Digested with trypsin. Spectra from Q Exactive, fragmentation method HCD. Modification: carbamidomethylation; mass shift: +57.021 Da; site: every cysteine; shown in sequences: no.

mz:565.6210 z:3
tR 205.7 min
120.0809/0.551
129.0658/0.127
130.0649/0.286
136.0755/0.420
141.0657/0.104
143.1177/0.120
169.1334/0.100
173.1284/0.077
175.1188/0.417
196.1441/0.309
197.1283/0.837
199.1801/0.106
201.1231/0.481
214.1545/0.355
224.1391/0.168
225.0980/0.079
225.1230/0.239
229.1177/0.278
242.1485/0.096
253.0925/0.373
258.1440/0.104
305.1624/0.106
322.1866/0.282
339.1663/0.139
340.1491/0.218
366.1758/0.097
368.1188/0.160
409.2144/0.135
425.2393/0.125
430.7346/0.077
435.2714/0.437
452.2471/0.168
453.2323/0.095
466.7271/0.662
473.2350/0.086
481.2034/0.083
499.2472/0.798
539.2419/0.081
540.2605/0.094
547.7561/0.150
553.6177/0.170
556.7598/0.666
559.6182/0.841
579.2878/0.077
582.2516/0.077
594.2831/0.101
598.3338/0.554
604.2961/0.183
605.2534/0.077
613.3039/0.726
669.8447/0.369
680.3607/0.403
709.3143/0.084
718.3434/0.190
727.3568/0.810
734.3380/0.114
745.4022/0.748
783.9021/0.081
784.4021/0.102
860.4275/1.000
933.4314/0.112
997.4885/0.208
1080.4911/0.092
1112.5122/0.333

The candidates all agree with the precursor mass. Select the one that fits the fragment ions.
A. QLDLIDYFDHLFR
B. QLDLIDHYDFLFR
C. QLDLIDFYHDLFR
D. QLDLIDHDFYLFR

QLDLIDHDFYLFR, option D.

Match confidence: almost certain, 99%
Annotated peaks:
Imm-F: 120.0809
Imm-Y: 136.0755
y1: 175.1188
int. LD-28: 201.1231
a2: 214.1545
b2-18: 224.1391
int. DH-28: 225.0980
b2-17: 225.1230
int. LD: 229.1177
b2: 242.1485
int. DH: 253.0925
y2-17: 305.1624
y2: 322.1866
b3-18: 339.1663
b3-17: 340.1491
int. IDH: 366.1758
int. DHD: 368.1188
b7-18^2: 409.2144
y3: 435.2714
b4-18: 452.2471
b4-17: 453.2323
b8-18^2: 466.7271
int. IDHD: 481.2034
y7^2: 499.2472
b9-18^2: 540.2605
y8-18^2: 547.7561
y8^2: 556.7598
p-18^3: 559.6182
y4: 598.3338
y9-18^2: 604.2961
y9^2: 613.3039
y10^2: 669.8447
b6-18: 680.3607
y11^2: 727.3568
y5: 745.4022
y12^2: 783.9021
y12^2+i: 784.4021
y6: 860.4275
b8-17: 933.4314
y7: 997.4885
b9-17: 1080.4911
y8: 1112.5122